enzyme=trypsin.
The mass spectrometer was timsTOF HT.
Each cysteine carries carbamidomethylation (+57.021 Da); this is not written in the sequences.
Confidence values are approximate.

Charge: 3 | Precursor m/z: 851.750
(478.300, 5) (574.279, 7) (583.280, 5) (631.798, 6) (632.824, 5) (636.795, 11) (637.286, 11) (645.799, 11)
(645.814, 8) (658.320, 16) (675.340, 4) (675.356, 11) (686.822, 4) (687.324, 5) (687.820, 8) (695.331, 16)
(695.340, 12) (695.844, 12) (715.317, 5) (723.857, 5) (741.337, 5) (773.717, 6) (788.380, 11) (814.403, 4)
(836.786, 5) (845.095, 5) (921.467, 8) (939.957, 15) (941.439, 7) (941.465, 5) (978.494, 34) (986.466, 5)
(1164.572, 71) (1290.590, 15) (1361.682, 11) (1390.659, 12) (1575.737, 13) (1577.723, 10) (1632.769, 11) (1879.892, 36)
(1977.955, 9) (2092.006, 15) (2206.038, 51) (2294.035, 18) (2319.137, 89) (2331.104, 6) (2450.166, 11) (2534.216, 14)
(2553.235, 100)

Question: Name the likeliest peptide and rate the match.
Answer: SFINNVPHM(ox)SFVWGDDNVAFLK
Confidence: 99%
Next best: nothing close

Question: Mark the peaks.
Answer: 478.300 y4, 574.279 y10-NH3^2, 636.795 b11-H2O^2, 637.286 b11-NH3^2, 645.799 b11^2, 658.320 b6-NH3, 675.340 b6, 686.822 b12-NH3^2, 687.324 b12-NH3^2+i, 695.331 b12^2, 773.717 y20^3, 788.380 b13^2, 921.467 y8, 939.957 y16^2, 978.494 y9, 1164.572 y10, 1290.590 b11, 1575.737 b13, 1632.769 b14, 1977.955 y17, 2092.006 y18, 2206.038 y19, 2294.035 b20, 2319.137 y20, 2553.235 prec